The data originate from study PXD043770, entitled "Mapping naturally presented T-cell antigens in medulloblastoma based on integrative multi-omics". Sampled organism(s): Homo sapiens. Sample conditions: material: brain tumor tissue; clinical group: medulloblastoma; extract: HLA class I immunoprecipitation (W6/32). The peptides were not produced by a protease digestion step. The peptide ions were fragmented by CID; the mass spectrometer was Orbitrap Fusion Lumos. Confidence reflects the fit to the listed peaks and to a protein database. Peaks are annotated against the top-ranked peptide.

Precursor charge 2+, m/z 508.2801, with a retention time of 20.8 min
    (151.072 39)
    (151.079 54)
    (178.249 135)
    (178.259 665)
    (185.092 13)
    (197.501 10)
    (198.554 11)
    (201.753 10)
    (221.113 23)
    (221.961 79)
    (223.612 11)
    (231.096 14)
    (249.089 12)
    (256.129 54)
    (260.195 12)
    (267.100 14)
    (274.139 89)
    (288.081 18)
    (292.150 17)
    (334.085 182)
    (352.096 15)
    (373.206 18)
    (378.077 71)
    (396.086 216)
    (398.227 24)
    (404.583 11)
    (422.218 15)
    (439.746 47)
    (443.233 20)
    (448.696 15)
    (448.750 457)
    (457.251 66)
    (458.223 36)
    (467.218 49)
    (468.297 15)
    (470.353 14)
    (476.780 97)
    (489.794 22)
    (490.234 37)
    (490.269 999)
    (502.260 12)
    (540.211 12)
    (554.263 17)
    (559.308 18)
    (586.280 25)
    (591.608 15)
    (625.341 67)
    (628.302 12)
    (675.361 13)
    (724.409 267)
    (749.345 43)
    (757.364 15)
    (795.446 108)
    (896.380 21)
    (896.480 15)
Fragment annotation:
| m/z | ion |
|---|---|
| 221.11 | y2 |
| 292.15 | y3 |
| 559.31 | y6 |
| 457.25 | b4 |
| 625.34 | b6 |
| 724.41 | b7 |
| 795.45 | b8 |
| 398.23 | b8++ |
| 448.75 | b9++ |
| 274.14 | y3-H2O |
| 373.21 | y4-H2O |
| 439.75 | b9-H2O++ |
Candidates:
1. RTQAPAVATT	99%
Modified residues: none
Molecular formula: C42H74N14O15
Precursor mass error: -0.2 ppm
Matched intensity: 27%
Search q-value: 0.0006
Protein: Small ribosomal subunit protein uS5 (RPS2, P15880)
Location: 284-293
Organism: Homo sapiens